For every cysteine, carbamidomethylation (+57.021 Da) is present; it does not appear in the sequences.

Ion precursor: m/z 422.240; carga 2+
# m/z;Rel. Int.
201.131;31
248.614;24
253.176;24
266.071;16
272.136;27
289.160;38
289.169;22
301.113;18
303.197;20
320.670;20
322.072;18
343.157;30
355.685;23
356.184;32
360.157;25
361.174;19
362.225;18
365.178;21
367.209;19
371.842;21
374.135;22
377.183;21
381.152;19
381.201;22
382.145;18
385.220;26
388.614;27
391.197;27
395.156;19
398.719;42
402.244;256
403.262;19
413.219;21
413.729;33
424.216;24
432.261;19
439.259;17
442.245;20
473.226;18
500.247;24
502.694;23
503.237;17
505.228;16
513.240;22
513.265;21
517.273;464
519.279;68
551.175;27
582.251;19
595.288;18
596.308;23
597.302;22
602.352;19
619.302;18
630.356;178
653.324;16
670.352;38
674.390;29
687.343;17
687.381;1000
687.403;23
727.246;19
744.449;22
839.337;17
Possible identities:
1. GVGIDINR (high)
Cleavages seen: 5 of 7 | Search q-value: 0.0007 | Protein: Transcriptional regulator, ArsR family (BruAb1_1446, Q57C58) | Organism: Brucella abortus | Neutral mass: 842.465 Da | Order not shown by the fragments: G1-V2, N7-R8
Assignments:
- 289.160: y2
- 402.244: y3
- 517.273: y4
- 630.356: y5
- 687.381: y6
- 272.136: y2-17
- 385.220: y3-17
- 500.247: y4-17
- 670.352: y6-17
- 424.216: b5-18
- 413.729: p-17^2

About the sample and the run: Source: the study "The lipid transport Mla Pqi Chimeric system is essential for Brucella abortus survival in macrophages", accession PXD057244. The sample originates from Brucella abortus. Experimental condition: material: cell lysate; extract: Strep-tag affinity pull-down of MpcA (MagStrep XT beads). Digest: trypsin. The peptides were measured on timsTOF Pro.